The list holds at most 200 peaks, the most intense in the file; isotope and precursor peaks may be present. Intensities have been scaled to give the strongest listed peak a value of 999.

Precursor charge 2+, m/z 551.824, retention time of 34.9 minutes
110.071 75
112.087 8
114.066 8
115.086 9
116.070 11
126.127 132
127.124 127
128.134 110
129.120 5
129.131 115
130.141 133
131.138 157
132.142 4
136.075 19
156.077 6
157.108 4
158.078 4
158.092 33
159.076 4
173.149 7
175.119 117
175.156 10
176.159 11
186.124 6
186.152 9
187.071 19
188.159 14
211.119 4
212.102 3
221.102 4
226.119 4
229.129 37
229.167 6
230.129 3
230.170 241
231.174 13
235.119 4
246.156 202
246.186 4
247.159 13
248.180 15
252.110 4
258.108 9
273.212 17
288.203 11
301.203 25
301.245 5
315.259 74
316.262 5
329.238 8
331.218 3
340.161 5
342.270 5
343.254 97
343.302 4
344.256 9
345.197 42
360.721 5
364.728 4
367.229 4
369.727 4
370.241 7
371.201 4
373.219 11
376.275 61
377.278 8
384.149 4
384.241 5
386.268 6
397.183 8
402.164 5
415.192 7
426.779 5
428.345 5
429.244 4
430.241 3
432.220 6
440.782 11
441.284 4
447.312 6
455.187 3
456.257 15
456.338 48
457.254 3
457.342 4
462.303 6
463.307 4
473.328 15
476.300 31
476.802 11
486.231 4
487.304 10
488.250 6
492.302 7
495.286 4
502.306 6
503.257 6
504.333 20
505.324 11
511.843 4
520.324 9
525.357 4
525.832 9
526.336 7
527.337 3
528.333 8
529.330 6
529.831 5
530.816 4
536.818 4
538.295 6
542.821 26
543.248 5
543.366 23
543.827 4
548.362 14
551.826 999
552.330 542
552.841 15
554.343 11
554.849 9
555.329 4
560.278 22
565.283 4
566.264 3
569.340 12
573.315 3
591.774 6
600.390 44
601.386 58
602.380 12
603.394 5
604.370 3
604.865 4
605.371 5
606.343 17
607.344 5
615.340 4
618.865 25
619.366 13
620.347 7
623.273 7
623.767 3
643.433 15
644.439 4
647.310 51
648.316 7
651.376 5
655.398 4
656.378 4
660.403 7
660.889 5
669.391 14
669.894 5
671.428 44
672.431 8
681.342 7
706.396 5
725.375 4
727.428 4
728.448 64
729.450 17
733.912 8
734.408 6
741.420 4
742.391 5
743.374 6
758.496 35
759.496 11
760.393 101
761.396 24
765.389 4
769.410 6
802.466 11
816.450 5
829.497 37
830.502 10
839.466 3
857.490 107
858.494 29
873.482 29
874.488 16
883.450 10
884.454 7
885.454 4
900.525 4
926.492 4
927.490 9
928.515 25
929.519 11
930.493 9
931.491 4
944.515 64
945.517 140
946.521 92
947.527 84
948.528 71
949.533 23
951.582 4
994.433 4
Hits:
- (+229.16)-ILSGAGEAR: 99%
PTMs: a TMT 6/10/11-plex tag on the N-terminus; Share of listed intensity explained: 69%; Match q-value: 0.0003; Source protein: Plasma membrane calcium-transporting ATPase 2 (Atp2b2, Q9R0K7); Protein positions: 593-601; Taxon: Mus musculus; Precursor neutral mass: 1101.633 Da; Order not fixed by the main ion series: none
Annotated peaks: immonium R-NH3 (112.087); reporter ion (126.127); reporter ion (127.124); reporter ion (128.134); reporter ion (129.131); reporter ion (130.141); reporter ion (131.138); reporter ion 13C (132.142); y1-H2O (157.108); y1-NH3 (158.092); int. GE-CO (159.076); y1 (175.119); int. GE (187.071); y2-NH3 (229.129); tag ion (230.170); tag ion 13C (231.174); y2 (246.156); y2 13C (247.159); int. AGE (258.108); a1 (315.259); a1 13C (316.262); b1 (343.254); b1 13C (344.256); y4-NH3 (415.192); a2 (428.345); y4 (432.220); b2 (456.338); b2 13C (457.342); y5-NH3 (486.231); y5 (503.257); b3-H2O (525.357); precursor-H2O++ (542.821); y6-NH3 (543.248); b3 (543.366); precursor++ (551.826); precursor++ 13C (552.330); y6 (560.278); b4 (600.390); a5 (643.433); a5 13C (644.439); y7 (647.310); y7 13C (648.316); b5 (671.428); b5 13C (672.431); b6 (728.448); b6 13C (729.450); y8-NH3 (743.374); y8 (760.393); y8 13C (761.396); a7 (829.497); a7 13C (830.502); b7 (857.490); b7 13C (858.494)

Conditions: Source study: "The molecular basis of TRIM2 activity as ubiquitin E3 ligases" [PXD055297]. Species in the dataset: Homo sapiens and Mus musculus. The sample: method: TMT isobaric labelling, high pH reversed-phase fractionation, nanoLC-MS/MS DDA; fraction: fraction 11. Cleavage enzyme: trypsin. Frag. method: HCD.